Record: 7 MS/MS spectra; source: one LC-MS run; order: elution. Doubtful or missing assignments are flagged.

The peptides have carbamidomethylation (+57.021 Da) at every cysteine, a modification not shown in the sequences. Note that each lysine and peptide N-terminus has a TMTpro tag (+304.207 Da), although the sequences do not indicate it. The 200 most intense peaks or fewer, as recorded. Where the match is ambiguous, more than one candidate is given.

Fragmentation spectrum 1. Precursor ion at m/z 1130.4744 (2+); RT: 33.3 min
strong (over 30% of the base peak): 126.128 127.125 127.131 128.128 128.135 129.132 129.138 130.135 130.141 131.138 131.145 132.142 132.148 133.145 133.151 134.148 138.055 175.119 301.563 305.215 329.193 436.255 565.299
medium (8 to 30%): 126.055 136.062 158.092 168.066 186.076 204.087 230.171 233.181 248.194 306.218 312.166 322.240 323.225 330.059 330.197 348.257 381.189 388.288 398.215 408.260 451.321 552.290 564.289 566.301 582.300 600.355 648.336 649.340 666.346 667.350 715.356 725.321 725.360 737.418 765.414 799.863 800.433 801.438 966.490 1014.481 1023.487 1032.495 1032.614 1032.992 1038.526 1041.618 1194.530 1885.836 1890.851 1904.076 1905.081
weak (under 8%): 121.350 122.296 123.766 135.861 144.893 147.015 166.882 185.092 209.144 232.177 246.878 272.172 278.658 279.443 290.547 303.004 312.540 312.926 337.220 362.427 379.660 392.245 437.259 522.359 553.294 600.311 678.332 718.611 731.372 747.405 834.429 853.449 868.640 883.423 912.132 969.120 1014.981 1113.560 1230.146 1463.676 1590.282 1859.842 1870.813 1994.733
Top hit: METVSNAS[Phospho]SSSNPSS[Phospho]PGR picked at isotope +1
Confidence: 25%
Also possible: METVSNASS[Phospho]SSNPSS[Phospho]PGR picked at isotope +1 - 15%; METVSNASSSS[Phospho]NPSS[Phospho]PGR picked at isotope +1 - 10%; METVSNASSS[Phospho]SNPSS[Phospho]PGR picked at isotope +1 - 10%
Assigned peaks (top candidate):
reporter: 126.128
reporter: 127.125
reporter: 127.131
reporter: 128.128
reporter: 128.135
reporter: 129.132
reporter: 129.138
reporter: 130.135
reporter: 130.141
reporter: 131.138
reporter: 131.145
reporter: 132.142
reporter: 132.148
reporter: 133.145
reporter: 133.151
reporter: 134.148
y1-NH3: 158.092
y1: 175.119
intact tag: 305.215
intact tag isotope: 306.218
y3-NH3: 312.166
y3: 329.193
y3 isotope: 330.197
y4-H3PO4: 398.215
a1: 408.260
b1: 436.255
b1 isotope: 437.259
b2: 565.299
b2 isotope: 566.301
y6-H3PO4: 582.300
b3-H2O: 648.336
b3-H2O isotope: 649.340
b3: 666.346
b3 isotope: 667.350
a4: 737.418
b4-H2O: 747.405
b4: 765.414
b5-H2O: 834.429
b6: 966.490

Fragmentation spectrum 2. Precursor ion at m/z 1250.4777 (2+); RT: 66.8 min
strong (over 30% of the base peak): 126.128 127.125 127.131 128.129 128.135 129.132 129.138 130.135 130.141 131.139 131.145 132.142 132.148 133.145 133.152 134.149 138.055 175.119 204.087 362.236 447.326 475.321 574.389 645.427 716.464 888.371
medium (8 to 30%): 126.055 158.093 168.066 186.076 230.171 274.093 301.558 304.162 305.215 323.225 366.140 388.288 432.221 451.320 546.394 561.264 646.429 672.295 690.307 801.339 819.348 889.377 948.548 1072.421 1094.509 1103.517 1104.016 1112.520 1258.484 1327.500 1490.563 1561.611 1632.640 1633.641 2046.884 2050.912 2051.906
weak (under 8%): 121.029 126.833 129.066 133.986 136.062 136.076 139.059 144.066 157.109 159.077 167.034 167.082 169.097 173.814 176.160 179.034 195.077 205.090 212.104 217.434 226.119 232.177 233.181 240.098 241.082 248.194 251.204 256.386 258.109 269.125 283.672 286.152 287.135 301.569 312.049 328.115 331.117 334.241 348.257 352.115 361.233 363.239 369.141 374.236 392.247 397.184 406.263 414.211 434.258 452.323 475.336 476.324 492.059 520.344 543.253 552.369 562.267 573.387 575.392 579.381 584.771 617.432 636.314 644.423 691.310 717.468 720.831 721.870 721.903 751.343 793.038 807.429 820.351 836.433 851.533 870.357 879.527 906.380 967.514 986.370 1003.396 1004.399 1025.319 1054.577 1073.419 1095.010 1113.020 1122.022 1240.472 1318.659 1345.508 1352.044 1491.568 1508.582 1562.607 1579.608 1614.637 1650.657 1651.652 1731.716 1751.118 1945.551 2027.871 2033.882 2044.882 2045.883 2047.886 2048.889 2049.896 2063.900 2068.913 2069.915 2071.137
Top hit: GLVAAYS[Phospho]GES[Phospho]DS[Phospho]EEEQER
Confidence: 98%
Also possible: none
Modified residues: phosphorylation on S7, phosphorylation on S10 and phosphorylation on S12; Calculated mass: 2498.9453 Da; Matched intensity: 66%; Taxon: Mus musculus; Stretches of unproven order: S7-S12
Assigned peaks:
reporter: 126.128
reporter: 127.125
reporter: 127.131
reporter: 128.129
reporter: 128.135
reporter: 129.132
reporter: 129.138
reporter: 130.135
reporter: 130.141
reporter: 131.139
reporter: 131.145
reporter: 132.142
reporter: 132.148
reporter: 133.145
reporter: 133.152
reporter: 134.149
imm. Y: 136.076
y1-H2O: 157.109
y1-NH3: 158.093
y1: 175.119
internal EQ-H2O: 240.098
internal EQ: 258.109
y2-H2O: 286.152
y2-NH3: 287.135
y2: 304.162
intact tag: 305.215
a1: 334.241
b1: 362.236
b1 isotope: 363.239
y3-H2O: 414.211
y3: 432.221
a2: 447.326
b2: 475.321
b2 isotope: 476.324
y4-H2O: 543.253
a3: 546.394
y4: 561.264
y4 isotope: 562.267
b3: 574.389
b3 isotope: 575.392
a4: 617.432
b4: 645.427
b4 isotope: 646.429
y5-H2O: 672.295
y5: 690.307
y5 isotope: 691.310
b5: 716.464
b5 isotope: 717.468
y6-H2O: 801.339
y6: 819.348
y6 isotope: 820.351
a6: 851.533
b6: 879.527
y7-H3PO4: 888.371
y7-H3PO4 isotope: 889.377
b7-H3PO4: 948.548
y8-H3PO4: 1003.396
y8-H3PO4 isotope: 1004.399

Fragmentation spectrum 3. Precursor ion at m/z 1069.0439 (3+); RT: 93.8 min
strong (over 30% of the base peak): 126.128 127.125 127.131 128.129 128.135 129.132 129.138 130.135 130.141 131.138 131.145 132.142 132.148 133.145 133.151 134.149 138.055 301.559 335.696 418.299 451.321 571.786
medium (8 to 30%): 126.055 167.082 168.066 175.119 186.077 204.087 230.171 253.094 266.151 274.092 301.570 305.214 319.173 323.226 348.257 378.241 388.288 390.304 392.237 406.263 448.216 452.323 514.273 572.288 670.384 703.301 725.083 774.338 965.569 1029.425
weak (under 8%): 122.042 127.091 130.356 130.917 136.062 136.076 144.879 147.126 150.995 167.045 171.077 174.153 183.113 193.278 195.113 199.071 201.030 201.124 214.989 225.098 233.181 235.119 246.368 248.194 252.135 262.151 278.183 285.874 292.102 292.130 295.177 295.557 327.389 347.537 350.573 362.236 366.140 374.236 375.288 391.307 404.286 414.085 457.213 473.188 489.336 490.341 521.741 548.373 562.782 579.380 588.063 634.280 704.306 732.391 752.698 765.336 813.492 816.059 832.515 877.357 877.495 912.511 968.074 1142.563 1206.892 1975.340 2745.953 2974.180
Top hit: IHDLEDDLEM[Oxidation]S[Phospho]S[Phospho]DAS[Phospho]DAS[Phospho]GEEGSR
Confidence: 85%
Also possible: none
Modified residues: oxidation on M10, phosphorylation on S11, phosphorylation on S12, phosphorylation on S15 and phosphorylation on S18; Calculated mass: 3204.1130 Da; Matched intensity: 60%; Taxon: Mus musculus; Stretches of unproven order: L8-S18, G19-E20
Assigned peaks:
reporter: 126.128
reporter: 127.125
reporter: 127.131
reporter: 128.129
reporter: 128.135
reporter: 129.132
reporter: 129.138
reporter: 130.135
reporter: 130.141
reporter: 131.138
reporter: 131.145
reporter: 132.142
reporter: 132.148
reporter: 133.145
reporter: 133.151
reporter: 134.149
y1: 175.119
y2: 262.151
b2^2+: 278.183
intact tag: 305.214
y3: 319.173
b3^2+: 335.696
a1: 390.304
a1 isotope: 391.307
b4^2+: 392.237
b1: 418.299
y4: 448.216
internal DLED: 473.188
b6^2+: 514.273
b7-H2O^2+: 562.782
b7^2+: 571.786
b7^2+ isotope: 572.288
y6: 634.280
b3: 670.384
y7-H3PO4: 703.301
y7-H3PO4 isotope: 704.306
y8-H3PO4: 774.338
b5: 912.511
b7: 1142.563

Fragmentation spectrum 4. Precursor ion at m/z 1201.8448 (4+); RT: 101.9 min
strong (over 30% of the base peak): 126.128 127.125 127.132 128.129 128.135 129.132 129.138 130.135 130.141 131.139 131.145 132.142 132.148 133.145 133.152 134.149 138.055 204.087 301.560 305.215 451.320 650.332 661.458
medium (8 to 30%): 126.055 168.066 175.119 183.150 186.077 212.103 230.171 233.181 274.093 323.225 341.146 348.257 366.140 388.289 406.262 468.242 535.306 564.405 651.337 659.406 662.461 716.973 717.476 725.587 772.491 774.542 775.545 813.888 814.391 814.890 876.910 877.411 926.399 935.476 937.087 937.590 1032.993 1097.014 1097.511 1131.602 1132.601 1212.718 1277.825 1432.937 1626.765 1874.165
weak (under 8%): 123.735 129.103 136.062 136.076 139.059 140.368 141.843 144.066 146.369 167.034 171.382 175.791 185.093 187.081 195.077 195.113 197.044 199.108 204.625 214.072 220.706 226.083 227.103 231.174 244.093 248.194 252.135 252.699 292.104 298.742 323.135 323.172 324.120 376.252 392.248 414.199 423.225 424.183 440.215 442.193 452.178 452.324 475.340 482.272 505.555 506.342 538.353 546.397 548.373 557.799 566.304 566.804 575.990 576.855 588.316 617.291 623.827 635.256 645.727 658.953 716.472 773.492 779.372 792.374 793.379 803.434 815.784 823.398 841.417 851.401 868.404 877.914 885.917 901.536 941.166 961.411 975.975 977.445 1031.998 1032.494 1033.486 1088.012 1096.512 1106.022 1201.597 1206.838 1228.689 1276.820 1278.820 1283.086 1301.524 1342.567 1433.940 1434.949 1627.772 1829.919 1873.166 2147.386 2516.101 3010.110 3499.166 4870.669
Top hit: TEDERIT[Phospho]NHEDGSPVNEPNETT[Phospho]PLTEPEKLPLK picked at isotope +2
Confidence: 70%
Also possible: TEDERIT[Phospho]NHEDGSPVNEPNET[Phospho]TPLTEPEKLPLK picked at isotope +2 - 10%; TEDERIT[Phospho]NHEDGS[Phospho]PVNEPNETTPLTEPEKLPLK picked at isotope +2 - 5%
Taxon: Mus musculus
Assigned peaks (top candidate):
reporter: 126.128
reporter: 127.125
reporter: 127.132
reporter: 128.129
reporter: 128.135
reporter: 129.132
reporter: 129.138
reporter: 130.135
reporter: 130.141
reporter: 131.139
reporter: 131.145
reporter: 132.142
reporter: 132.148
reporter: 133.145
reporter: 133.152
reporter: 134.149
intact tag: 305.215
internal NEP-H2O: 323.135
internal NEP: 341.146
b1: 406.262
internal PVNE: 440.215
internal PNET: 442.193
y1: 451.320
y1 isotope: 452.324
b5^2+: 468.242
b2: 535.306
y2-H2O: 546.397
y2: 564.405
b7-H3PO4^2+: 566.304
b7-H3PO4^2+ isotope: 566.804
b3: 650.332
b3 isotope: 651.337
internal PEK: 659.406
y3: 661.458
y3 isotope: 662.461
y7^2+: 716.973
y7^2+ isotope: 717.476
y8-H2O^2+: 772.491
y4: 774.542
y4 isotope: 775.545
b4: 779.372
b11-H3PO4^2+: 813.888
b11-H3PO4^2+ isotope: 814.391
b11-H3PO4^2+ 2nd isotope: 814.890
b13-H3PO4^2+: 885.917
b13-NH3^2+: 926.399
b5: 935.476
y11^2+: 937.087
y11^2+ isotope: 937.590
b7-H3PO4: 1131.602
b7-H3PO4 isotope: 1132.601
y5: 1206.838
y7: 1432.937
y7 isotope: 1433.940
y7 2nd isotope: 1434.949
b11-H3PO4: 1626.765
b11-H3PO4 isotope: 1627.772
y11: 1873.166
y11 isotope: 1874.165

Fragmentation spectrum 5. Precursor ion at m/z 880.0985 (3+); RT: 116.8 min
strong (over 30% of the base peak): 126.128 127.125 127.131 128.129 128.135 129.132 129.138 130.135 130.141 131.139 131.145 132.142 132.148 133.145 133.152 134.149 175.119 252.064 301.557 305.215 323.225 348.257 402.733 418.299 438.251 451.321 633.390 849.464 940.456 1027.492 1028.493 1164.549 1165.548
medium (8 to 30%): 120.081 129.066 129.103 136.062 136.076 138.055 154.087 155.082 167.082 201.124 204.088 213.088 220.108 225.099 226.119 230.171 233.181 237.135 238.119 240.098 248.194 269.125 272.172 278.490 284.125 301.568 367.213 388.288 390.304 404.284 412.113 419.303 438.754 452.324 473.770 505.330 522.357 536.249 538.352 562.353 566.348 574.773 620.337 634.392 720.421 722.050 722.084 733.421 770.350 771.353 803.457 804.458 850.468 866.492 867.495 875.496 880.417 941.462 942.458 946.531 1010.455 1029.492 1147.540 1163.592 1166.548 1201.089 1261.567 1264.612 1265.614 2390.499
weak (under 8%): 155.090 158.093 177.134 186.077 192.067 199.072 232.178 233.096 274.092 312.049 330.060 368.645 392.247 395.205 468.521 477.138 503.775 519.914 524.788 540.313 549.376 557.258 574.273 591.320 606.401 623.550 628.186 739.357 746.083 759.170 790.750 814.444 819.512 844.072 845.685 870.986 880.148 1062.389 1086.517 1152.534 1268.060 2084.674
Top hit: TQQAAAPQQAAAPEPTS[Phospho]AFNPR picked at isotope +2
Confidence: 25%
Also possible: TQQAAAPQQAAAPEPT[Phospho]SAFNPR picked at isotope +2 - 20%
Assigned peaks (top candidate):
imm. F: 120.081
reporter: 126.128
reporter: 127.125
reporter: 127.131
reporter: 128.129
reporter: 128.135
reporter: 129.132
reporter: 129.138
reporter: 130.135
reporter: 130.141
reporter: 131.139
reporter: 131.145
reporter: 132.142
reporter: 132.148
reporter: 133.145
reporter: 133.152
reporter: 134.149
y1-NH3: 158.093
y1: 175.119
y2: 272.172
intact tag: 305.215
b4: 733.421
b5: 804.458
b6: 875.496

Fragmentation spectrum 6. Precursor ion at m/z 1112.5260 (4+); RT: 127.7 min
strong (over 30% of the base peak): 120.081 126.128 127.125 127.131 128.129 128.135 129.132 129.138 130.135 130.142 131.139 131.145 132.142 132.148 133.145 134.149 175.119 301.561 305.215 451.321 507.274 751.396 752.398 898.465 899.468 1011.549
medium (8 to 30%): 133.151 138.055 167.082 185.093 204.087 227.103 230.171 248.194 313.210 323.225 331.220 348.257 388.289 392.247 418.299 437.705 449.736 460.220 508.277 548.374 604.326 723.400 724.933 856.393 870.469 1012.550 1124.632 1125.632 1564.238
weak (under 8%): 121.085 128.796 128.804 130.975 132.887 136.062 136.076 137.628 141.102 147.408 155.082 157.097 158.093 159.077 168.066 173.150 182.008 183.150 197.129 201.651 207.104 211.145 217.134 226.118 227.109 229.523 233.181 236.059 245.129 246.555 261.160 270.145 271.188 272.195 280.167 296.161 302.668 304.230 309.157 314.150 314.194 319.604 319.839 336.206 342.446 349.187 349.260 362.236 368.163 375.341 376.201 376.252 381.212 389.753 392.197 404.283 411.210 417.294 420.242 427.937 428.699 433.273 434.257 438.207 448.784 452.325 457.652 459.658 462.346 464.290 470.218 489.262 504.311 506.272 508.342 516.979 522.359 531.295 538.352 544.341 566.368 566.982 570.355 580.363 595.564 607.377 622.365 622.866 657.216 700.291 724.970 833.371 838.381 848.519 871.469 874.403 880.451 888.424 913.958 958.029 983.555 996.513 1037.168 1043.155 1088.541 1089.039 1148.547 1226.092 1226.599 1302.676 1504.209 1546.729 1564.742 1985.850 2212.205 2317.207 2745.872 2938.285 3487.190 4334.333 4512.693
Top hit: no reliable match

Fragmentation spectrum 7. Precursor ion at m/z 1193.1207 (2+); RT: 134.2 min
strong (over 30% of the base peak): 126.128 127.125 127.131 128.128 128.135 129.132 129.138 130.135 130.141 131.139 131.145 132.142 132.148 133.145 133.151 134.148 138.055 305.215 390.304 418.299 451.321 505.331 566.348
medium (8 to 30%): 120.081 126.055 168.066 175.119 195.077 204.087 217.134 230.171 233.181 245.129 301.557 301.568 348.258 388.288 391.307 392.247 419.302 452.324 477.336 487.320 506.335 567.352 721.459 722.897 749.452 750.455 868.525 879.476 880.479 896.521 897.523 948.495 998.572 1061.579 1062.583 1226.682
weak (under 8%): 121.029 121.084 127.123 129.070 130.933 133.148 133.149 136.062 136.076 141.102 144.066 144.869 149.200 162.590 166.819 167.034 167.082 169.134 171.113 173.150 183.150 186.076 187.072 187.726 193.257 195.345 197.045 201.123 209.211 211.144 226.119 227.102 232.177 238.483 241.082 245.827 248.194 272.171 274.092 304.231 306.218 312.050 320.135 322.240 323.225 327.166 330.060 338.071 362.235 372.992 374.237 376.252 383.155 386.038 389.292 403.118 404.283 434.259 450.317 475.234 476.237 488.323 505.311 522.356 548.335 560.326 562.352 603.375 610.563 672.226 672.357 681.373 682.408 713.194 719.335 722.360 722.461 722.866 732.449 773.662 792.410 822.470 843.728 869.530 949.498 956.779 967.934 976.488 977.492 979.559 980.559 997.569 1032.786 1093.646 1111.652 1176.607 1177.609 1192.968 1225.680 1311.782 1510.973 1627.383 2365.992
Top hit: LSPFFTLDLS[Phospho]PTDDK picked at isotope +1
Confidence: 99%
Also possible: none
Modified residues: phosphorylation on S10; Calculated mass: 2383.2209 Da; Matched intensity: 77%; Taxon: Mus musculus; Stretches of unproven order: P3-F4, L7-D8, L9-S10, P11-T12
Assigned peaks:
imm. F: 120.081
imm. F isotope: 121.084
reporter: 126.128
reporter: 127.123
reporter: 127.125
reporter: 127.131
reporter: 128.128
reporter: 128.135
reporter: 129.132
reporter: 129.138
reporter: 130.135
reporter: 130.141
reporter: 131.139
reporter: 131.145
reporter: 132.142
reporter: 132.148
reporter: 133.145
reporter: 133.148
reporter: 133.149
reporter: 133.151
reporter: 134.148
internal PF-CO: 217.134
internal PF: 245.129
intact tag: 305.215
intact tag isotope: 306.218
a1: 390.304
a1 isotope: 391.307
b1: 418.299
b1 isotope: 419.302
y1: 451.321
y1 isotope: 452.324
a2: 477.336
b2-H2O: 487.320
b2-H2O isotope: 488.323
b2: 505.331
b2 isotope: 506.335
y2-H2O: 548.335
y2: 566.348
y2 isotope: 567.352
y3: 681.373
a4: 721.459
a4 isotope: 722.461
b4: 749.452
b4 isotope: 750.455
a5: 868.525
a5 isotope: 869.530
y5: 879.476
y5 isotope: 880.479
b5: 896.521
b5 isotope: 897.523
y6-H3PO4: 948.495
y6-H3PO4 isotope: 949.498
b6-H2O: 979.559
b6-H2O isotope: 980.559
b6: 997.569
b6 isotope: 998.572
y7-H3PO4: 1061.579
y7-H3PO4 isotope: 1062.583
y8-H3PO4: 1176.607
y8-H3PO4 isotope: 1177.609
b8: 1225.680
b8 isotope: 1226.682

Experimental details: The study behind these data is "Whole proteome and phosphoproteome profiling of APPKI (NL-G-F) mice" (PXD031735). Species sampled: Mus musculus. Brain proteome and phosphoproteome of APP knock-in (NL-G-F) mice were profiled with TMT labelling and compared with wild type controls to understand molecular changes in amyloid pathology. Sample conditions: material: brain. Proteins were cut into peptides with trypsin. How were the spectra acquired? On Q Exactive HF, using HCD.